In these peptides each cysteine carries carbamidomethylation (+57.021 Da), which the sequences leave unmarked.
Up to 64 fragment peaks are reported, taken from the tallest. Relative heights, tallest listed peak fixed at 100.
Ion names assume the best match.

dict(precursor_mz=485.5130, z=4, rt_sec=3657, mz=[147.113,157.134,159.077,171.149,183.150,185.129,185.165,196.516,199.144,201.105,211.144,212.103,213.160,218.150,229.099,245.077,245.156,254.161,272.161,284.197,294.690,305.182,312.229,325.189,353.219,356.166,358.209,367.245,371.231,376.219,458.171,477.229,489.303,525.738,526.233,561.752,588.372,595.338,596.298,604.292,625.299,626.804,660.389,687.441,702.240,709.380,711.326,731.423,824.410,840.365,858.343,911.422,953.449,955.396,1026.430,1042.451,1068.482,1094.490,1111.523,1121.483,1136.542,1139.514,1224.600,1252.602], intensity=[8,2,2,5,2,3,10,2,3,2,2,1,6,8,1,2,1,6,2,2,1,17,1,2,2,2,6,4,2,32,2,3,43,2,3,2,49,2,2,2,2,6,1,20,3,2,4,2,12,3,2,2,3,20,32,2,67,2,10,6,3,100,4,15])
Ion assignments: [(147.113, "y1 +K"), (218.150, "y2 +A"), (305.182, "y3 +S"), (376.219, "y4 +A"), (489.303, "y5 +I"), (245.156, "y5^2"), (588.372, "y6 +V"), (294.690, "y6^2"), (687.441, "y7 +V"), (211.144, "b2 +LP"), (367.245, "b3 +R"), (595.338, "b5 +PM"), (709.380, "b6 +N"), (824.410, "b7 +D"), (953.449, "b8 +E"), (477.229, "b8^2"), (1068.482, "b9 +D"), (1139.514, "b10 +A"), (1252.602, "b11 +L"), (626.804, "b11^2"), (358.209, "y4-H2O"), (525.738, "b9-H2O^2"), (526.233, "b9-NH3^2"), (561.752, "b10-NH3^2"), (183.150, "a2"), (1111.523, "a10"), (1224.600, "a11"), (157.134, "int. AL-CO"), (159.077, "int. AS"), (171.149, "int. VV-CO"), (185.129, "int. AL"), (185.165, "int. LV-CO"), (199.144, "int. VV"), (201.105, "int. PM-CO"), (213.160, "int. LV"), (229.099, "int. PM"), (245.077, "int. DE"), (254.161, "int. PR"), (272.161, "int. IAS"), (284.197, "int. ALV"), (312.229, "int. LVV"), (371.231, "int. VIAS"), (458.171, "int. PMND"), (596.298, "int. PRPMN"), (702.240, "int. PMNDED"), (711.326, "int. PRPMND")]
Possible peptides:
  LPRPMNDEDALVVIASAK | 0.99
PTMs: none
Precursor mass error: -0.8 ppm
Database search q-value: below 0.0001
From protein: Ubiquitin-activating enzyme E1 1 (SMACR_01774, A0A8S9A3E3)
Position in protein: 325-342
Neutral mass: 1938.023 Da

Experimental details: The specimen is from Sordaria macrospora. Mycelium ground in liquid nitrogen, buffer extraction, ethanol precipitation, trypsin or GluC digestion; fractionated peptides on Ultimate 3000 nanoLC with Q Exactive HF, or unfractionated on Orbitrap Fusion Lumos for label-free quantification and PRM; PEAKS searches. The sample: strain: R19027 (wild type); genotype: wild type; genome: PRJNA391581; material: mycelium; time: 7 days; medium: BMM liquid medium; method: trypsin digestion, pH 8. Digestion protease: trypsin.